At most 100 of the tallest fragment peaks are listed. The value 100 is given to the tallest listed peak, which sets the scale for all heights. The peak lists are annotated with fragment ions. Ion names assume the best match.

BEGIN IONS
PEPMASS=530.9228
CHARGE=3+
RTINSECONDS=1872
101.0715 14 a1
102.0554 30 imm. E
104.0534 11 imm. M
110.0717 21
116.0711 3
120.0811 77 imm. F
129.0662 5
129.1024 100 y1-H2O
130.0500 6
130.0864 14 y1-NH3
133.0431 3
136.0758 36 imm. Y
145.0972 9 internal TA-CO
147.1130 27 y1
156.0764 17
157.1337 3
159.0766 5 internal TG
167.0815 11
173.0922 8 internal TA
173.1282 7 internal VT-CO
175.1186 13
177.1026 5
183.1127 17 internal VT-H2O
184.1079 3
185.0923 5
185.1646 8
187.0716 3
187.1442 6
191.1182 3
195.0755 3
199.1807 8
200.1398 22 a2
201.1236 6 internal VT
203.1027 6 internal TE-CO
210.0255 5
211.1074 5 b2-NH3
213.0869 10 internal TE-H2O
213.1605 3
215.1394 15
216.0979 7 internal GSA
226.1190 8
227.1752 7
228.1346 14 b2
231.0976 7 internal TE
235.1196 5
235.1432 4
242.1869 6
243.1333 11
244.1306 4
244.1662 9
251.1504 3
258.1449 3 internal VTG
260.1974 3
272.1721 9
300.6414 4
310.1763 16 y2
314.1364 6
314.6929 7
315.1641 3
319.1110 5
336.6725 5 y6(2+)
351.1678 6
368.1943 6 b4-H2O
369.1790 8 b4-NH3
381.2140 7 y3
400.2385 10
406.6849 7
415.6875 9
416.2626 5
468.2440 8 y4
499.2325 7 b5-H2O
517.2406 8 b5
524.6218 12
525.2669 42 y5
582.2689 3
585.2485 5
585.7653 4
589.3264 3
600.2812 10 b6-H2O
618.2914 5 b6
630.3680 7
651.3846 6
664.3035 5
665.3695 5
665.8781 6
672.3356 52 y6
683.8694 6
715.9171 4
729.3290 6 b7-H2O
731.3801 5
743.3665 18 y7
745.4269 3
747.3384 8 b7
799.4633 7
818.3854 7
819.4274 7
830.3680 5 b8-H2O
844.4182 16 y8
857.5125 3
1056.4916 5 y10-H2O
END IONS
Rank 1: QVTGMTETAFGSAYK [99%]
Modified residues: none; Error: +4.4 ppm; Source protein: Myosin-10 (MYH10, P35580); Protein positions: 630-644; Species: Homo sapiens

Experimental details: Material from Homo sapiens was analysed. Recorded for this sample: strain: HUVEC; material: endothelial cell lysate immunoprecipitate; treatment: VEGF; time: 60 min; method: nanoLC-MS/MS Q Exactive, label-free DDA. Tandem mass spectra were obtained by HCD.